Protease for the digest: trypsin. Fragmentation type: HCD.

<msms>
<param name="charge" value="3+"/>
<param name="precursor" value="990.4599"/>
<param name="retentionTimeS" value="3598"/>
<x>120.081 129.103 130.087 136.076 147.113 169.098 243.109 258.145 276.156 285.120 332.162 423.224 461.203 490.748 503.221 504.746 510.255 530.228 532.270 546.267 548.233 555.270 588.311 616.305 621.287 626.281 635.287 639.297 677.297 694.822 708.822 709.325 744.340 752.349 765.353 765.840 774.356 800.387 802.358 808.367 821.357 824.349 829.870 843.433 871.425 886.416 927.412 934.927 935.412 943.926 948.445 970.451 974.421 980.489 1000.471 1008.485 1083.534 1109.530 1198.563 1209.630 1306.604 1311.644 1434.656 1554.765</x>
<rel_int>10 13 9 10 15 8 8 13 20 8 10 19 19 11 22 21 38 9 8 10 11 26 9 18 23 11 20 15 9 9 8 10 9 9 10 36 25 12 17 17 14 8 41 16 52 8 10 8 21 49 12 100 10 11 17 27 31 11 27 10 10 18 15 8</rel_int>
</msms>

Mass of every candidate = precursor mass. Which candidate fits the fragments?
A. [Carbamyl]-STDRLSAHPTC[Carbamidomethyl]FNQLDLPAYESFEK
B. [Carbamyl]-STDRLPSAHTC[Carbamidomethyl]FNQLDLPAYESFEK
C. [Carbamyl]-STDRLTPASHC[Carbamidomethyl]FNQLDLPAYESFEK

Option B. Matched b and y ions: 23 for A, 25 for B and 21 for C.

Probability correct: 99%
Fragment assignments:
147.113  y1
276.156  y2
423.224  y3
510.255  y4
639.297  y5
802.358  y6
970.451  y8
1083.534  y9
1198.563  y10
1311.644  y11
503.221  b4
616.305  b5
800.387  b7
871.425  b8
1008.485  b9
504.746  b9++
1109.530  b10
555.270  b10++
635.287  b11++
708.822  b12++
765.840  b13++
829.870  b14++
886.416  b15++
943.926  b16++
1000.471  b17++
129.103  y1-H2O
130.087  y1-NH3
258.145  y2-H2O
621.287  y5-H2O
243.109  b4-H2O++
546.267  b10-H2O++
626.281  b11-H2O++
821.357  b14-NH3++
934.927  b16-H2O++
935.412  b16-NH3++
588.311  a5
843.433  a8
980.489  a9
169.098  PA internal
332.162  PAY internal
461.203  PAYE internal
548.233  PAYES internal
120.081  F immonium
136.076  Y immonium
709.325  b12++ 13C